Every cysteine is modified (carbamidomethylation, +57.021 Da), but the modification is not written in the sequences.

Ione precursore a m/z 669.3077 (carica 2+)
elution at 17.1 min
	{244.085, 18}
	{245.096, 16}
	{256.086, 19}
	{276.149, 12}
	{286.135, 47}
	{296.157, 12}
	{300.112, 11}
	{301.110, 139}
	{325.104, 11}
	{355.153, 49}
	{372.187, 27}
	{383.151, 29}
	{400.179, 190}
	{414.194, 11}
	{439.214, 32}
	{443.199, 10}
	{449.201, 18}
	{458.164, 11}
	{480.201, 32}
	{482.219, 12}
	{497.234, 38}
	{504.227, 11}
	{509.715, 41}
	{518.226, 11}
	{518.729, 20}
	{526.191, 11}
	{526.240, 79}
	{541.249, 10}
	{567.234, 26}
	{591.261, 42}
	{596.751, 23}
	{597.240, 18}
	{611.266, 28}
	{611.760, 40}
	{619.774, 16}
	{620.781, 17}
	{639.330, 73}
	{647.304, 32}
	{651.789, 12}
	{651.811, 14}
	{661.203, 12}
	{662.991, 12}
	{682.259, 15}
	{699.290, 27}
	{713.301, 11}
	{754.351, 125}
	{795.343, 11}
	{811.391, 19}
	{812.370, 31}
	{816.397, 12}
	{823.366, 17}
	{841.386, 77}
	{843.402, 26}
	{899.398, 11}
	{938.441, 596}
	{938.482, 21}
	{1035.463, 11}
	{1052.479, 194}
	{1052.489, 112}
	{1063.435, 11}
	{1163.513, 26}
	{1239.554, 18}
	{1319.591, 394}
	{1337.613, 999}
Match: VGENPSDISYEK 99%
Mods: none | Precursor mass error: -10.3 ppm
Annotated peaks:
y2 276.149
b3 286.135
int GEN 301.110
a4 372.187
b4-NH3 383.151
b4 400.179
y3 439.214
b5-NH3 480.201
b5 497.234
y9-NH3²⁺ 518.226
y4 526.240
b6-NH3 567.234
y10²⁺ 591.261
y11-NH3²⁺ 611.266
y11²⁺ 619.774
y5 639.330
b7-NH3 682.259
b7 699.290
y6 754.351
b8-NH3 795.343
b8 812.370
y7-H2O 823.366
y7 841.386
b9 899.398
y8 938.441
y9-NH3 1035.463
y9 1052.489
y10-H2O 1163.513
precursor 1337.613

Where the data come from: The protein sample was treated with trypsin for digestion.